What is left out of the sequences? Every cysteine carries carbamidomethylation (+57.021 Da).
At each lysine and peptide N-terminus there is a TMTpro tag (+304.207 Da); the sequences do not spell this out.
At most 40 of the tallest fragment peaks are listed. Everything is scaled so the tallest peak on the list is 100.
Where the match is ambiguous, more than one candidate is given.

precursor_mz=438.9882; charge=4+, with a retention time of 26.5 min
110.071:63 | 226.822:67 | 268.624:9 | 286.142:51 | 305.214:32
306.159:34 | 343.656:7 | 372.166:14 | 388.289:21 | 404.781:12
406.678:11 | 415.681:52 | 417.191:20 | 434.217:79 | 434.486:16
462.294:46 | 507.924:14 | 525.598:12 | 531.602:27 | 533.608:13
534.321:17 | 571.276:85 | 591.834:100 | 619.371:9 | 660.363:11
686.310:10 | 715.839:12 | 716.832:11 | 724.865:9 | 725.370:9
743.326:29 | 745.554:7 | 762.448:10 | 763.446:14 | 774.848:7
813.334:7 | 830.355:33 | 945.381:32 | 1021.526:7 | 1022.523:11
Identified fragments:
H immonium 110.071
y4++ 286.142
whole tag 305.214
y2 306.159
y5++ 343.656
y6++ 372.166
b2++ 404.781
y7-H2O++ 406.678
y7++ 415.681
y3-NH3 417.191
y3 434.217
prec-H2O++++ 434.486
b3++ 462.294
b5++ 534.321
y4 571.276
b6++ 591.834
b7++ 660.363
y5 686.310
y6 743.326
y7-NH3 813.334
y7 830.355
y8 945.381
Likeliest peptide: AKDSGDHQMR (0.99)
Modifications: only the fixed ones
Molecular formula: C60[13C]14H123N19[15N]4O23S
Matched intensity: 74%
Bonds covered: 7 of 9
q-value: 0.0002
Precursor neutral mass: 1751.924 Da

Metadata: The digesting enzyme was trypsin. Data were collected on Orbitrap Fusion Lumos.